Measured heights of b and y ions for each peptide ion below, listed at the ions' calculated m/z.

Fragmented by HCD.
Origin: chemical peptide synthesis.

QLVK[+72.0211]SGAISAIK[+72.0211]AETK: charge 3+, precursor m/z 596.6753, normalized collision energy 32
(147.1128, 591) (y1)
(242.1499, 189) (b2)
(248.1605, 561) (y2)
(324.6818, 49) (y5^2+)
(341.2183, 216) (b3)
(377.2031, 258) (y3)
(378.7162, 75) (b7^2+)
(381.2238, 400) (y6^2+)
(416.7424, 71) (y7^2+)
(435.2582, 53) (b8^2+)
(448.2402, 713) (y4)
(460.2584, 99) (y8^2+)
(516.8004, 44) (y9^2+)
(541.3344, 294) (b4)
(580.8297, 38) (y11^2+)
(648.3563, 996) (y5)
(685.3879, 200) (b6)
(756.4250, 646) (b7)
(761.4404, 835) (y6)
(770.9327, 14) (b14^2+)
(773.9380, 25) (y14^2+)
(830.4800, 21) (y15^2+)
(832.4775, 594) (y7)
(869.5091, 235) (b8)
(919.5095, 1000) (y8)
(956.5411, 35) (b9)
(1027.5782, 7) (b10)
(1032.5935, 81) (y9)
(1140.6624, 53) (b11)
(1160.6521, 33) (y11)
(1247.6842, 41) (y12)

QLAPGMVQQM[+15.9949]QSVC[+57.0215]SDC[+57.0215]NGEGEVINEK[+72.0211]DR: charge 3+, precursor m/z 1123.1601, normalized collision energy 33
(175.1190, 368) (y1)
(242.1499, 263) (b2)
(290.1459, 159) (y2)
(313.1870, 458) (b3)
(490.2620, 333) (y3)
(697.3702, 162) (b7)
(733.3475, 1000) (y5)
(846.4316, 734) (y6)
(945.5000, 444) (y7)
(1074.5426, 167) (y8)
(1131.5641, 791) (y9)
(1317.6281, 259) (y11)

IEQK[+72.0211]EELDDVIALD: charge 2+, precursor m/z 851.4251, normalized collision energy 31
(134.0448, 44) (y1)
(243.1339, 165) (b2)
(247.1288, 780) (y2)
(318.1660, 122) (y3)
(371.1925, 133) (b3)
(431.2500, 43) (y4)
(471.7426, 141) (b7^2+)
(529.2560, 216) (b8^2+)
(530.3184, 26) (y5)
(571.3086, 310) (b4)
(586.7695, 298) (b9^2+)
(636.3037, 59) (b10^2+)
(666.3325, 5) (y11^2+)
(692.8458, 15) (b11^2+)
(700.3512, 346) (b5)
(728.3643, 29) (b12^2+)
(784.9063, 8) (b13^2+)
(829.3938, 361) (b6)
(942.4778, 373) (b7)
(1057.5048, 196) (b8)
(1172.5317, 1000) (b9)
(1271.6001, 478) (b10)
(1384.6842, 9) (b11)
(1455.7213, 15) (b12)
(1459.7162, 4) (y12)

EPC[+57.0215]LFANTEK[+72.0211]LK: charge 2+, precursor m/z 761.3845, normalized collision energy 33
(147.1128, 204) (y1)
(227.1026, 89) (b2)
(260.1969, 104) (y2)
(460.3130, 268) (y3)
(589.3555, 72) (y4)
(631.7897, 33) (b10^2+)
(690.4033, 154) (y5)
(804.4462, 353) (y6)
(875.4833, 932) (y7)
(1022.5517, 1000) (y8)
(1135.6357, 188) (y9)

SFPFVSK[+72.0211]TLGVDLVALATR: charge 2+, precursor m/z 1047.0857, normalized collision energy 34
(175.1190, 170) (y1)
(235.1077, 97) (b2)
(276.1666, 71) (y2)
(332.1605, 167) (b3)
(347.2037, 152) (y3)
(460.2878, 81) (y4)
(479.2289, 89) (b4)
(531.3250, 187) (y5)
(578.2973, 37) (b5)
(630.3933, 68) (y6)
(732.3926, 44) (b13^2+)
(743.4774, 407) (y7)
(858.5043, 338) (y8)
(930.0355, 24) (y17^2+)
(957.5728, 174) (y9)
(1014.5942, 951) (y10)
(1127.6783, 556) (y11)
(1228.7260, 861) (y12)
(1428.8420, 312) (y13)
(1515.8740, 1000) (y14)
(1614.9425, 255) (y15)
(1762.0109, 91) (y16)
(1859.0637, 47) (y17)